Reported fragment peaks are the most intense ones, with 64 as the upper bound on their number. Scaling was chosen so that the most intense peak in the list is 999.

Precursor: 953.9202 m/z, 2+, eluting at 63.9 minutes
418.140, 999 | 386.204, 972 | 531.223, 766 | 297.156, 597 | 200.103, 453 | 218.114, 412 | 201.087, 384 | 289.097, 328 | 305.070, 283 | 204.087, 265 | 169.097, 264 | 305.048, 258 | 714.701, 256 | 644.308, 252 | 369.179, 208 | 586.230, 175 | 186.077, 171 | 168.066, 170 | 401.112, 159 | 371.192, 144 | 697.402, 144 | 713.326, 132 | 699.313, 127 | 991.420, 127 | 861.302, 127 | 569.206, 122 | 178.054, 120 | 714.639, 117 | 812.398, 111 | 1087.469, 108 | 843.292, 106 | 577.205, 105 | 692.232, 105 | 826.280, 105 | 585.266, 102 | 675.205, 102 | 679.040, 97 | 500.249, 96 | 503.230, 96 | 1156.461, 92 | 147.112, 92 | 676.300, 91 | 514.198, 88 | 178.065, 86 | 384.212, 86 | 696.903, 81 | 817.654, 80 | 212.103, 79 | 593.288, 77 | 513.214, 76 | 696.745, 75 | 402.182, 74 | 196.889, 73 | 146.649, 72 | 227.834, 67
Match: C(+57.02)QEILSVDC(+57.02)STNNPAQA (0.90)
Modified residues: carbamidomethylation on C1 and carbamidomethylation on C9 | Elemental formula: C75H123N23O31S2 | Calculated monoisotopic mass: 1905.8197 Da | Precursor mass error: +3.2 ppm | Bond coverage: 7 of 16 | Taxon: Mus musculus | Residues the ladder does not order: C1-Q2, S6-N12, P14-A15, Q16-A17
Ions assigned: 218.114 [y2] | 386.204 [y4] | 500.249 [y5] | 289.097 [b2] | 418.140 [b3] | 531.223 [b4] | 644.308 [b5] | 200.103 [y2-H2O] | 201.087 [y2-NH3] | 369.179 [y4-NH3] | 401.112 [b3-NH3] | 513.214 [b4-H2O] | 514.198 [b4-NH3] | 713.326 [b6-H2O] | 812.398 [b7-H2O] | 503.230 [a4] | 169.097 [int. PA] | 212.103 [int. NP] | 297.156 [int. PAQ] | 371.192 [int. QEI]

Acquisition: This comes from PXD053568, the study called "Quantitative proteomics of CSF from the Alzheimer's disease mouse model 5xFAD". The origin of the sample is Mus musculus. The sample: material: cerebrospinal fluid. Protein digestion was performed with trypsin. Setup: Q Exactive HF, HCD.